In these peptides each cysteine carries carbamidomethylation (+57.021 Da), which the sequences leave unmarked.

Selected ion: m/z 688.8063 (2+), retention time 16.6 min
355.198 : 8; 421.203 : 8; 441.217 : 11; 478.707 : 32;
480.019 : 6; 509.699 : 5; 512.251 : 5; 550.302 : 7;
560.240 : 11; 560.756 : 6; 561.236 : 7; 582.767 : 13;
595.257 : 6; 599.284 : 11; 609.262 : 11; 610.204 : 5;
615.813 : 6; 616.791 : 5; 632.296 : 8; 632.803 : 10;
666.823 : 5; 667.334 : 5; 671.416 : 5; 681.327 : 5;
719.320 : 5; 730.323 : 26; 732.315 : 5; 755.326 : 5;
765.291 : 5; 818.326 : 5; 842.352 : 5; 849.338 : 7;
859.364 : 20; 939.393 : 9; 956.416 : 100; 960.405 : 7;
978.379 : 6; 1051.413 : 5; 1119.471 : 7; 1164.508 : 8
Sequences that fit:
* GSLYPEMSAHER (confidence 0.99)
Elemental formula: C58H89N17O20S
Calculated mass: 1375.6190 Da
Mass error: -15.2 ppm
Bond coverage: 8 of 11
Observed mass: 1375.598 Da
Peptide ends: one end was not made by the enzyme
Order taken from the database: G1-S2, H10-R12
Peak assignments:
355.198 : 8 "unassigned"; 421.203 : 8 "b4"; 441.217 : 11 "y3"; 478.707 : 32 "y8^2+";
480.019 : 6 "unassigned"; 509.699 : 5 "unassigned"; 512.251 : 5 "y4"; 550.302 : 7 "unassigned";
560.240 : 11 "y9^2+"; 560.756 : 6 "unassigned"; 561.236 : 7 "unassigned"; 582.767 : 13 "unassigned";
595.257 : 6 "unassigned"; 599.284 : 11 "y5"; 609.262 : 11 "unassigned"; 610.204 : 5 "unassigned";
615.813 : 6 "unassigned"; 616.791 : 5 "y10^2+"; 632.296 : 8 "unassigned"; 632.803 : 10 "unassigned";
666.823 : 5 "unassigned"; 667.334 : 5 "unassigned"; 671.416 : 5 "unassigned"; 681.327 : 5 "unassigned";
719.320 : 5 "unassigned"; 730.323 : 26 "y6"; 732.315 : 5 "unassigned"; 755.326 : 5 "unassigned";
765.291 : 5 "unassigned"; 818.326 : 5 "unassigned"; 842.352 : 5 "y7-NH3"; 849.338 : 7 "unassigned";
859.364 : 20 "y7"; 939.393 : 9 "y8-NH3"; 956.416 : 100 "y8"; 960.405 : 7 "unassigned";
978.379 : 6 "unassigned"; 1051.413 : 5 "unassigned"; 1119.471 : 7 "y9"; 1164.508 : 8 "unassigned"

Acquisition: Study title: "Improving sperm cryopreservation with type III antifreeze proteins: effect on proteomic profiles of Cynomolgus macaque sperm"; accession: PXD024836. The sample: organism: Macaca fascicularis; material: sperm. The digest was prepared with trypsin. Note that the instrument was timsTOF Pro.